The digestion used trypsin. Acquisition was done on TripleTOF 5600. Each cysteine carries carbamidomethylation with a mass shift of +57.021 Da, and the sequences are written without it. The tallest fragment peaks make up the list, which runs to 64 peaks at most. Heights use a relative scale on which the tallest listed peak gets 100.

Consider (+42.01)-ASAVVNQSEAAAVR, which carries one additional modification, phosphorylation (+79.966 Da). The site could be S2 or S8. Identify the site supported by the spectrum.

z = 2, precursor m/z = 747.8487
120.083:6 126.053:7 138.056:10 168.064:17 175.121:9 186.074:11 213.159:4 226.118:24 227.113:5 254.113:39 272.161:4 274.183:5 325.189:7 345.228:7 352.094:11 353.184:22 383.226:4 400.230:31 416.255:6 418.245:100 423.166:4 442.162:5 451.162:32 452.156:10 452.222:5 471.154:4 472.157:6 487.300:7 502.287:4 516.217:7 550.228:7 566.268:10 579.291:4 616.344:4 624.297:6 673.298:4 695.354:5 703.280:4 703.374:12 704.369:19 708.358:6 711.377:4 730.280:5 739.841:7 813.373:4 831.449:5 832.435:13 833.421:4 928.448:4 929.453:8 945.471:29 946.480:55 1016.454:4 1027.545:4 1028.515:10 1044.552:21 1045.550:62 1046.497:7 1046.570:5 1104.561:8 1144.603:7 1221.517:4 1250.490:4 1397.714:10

Site = S2; peptide = (+42.01)-AS(+79.97)AVVNQSEAAAVR. Judged by b4 at 451.162, y9 at 945.471 and y10 at 1044.552, the fit is to S2 and not to S8.

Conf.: 0.99
Ions assigned:
175.121,y1 +R
274.183,y2 +V
345.228,y3 +A
416.255,y4 +A
487.300,y5 +A
616.344,y6 +E
703.374,y7 +S
945.471,y9 +NQ
1044.552,y10 +V
352.094,b3 +(+42.01)-AS(+79.97)A
451.162,b4 +V
550.228,b5 +V
1221.517,b12
928.448,y9-NH3
254.113,b3-H3PO4
353.184,b4-H3PO4
423.166,a4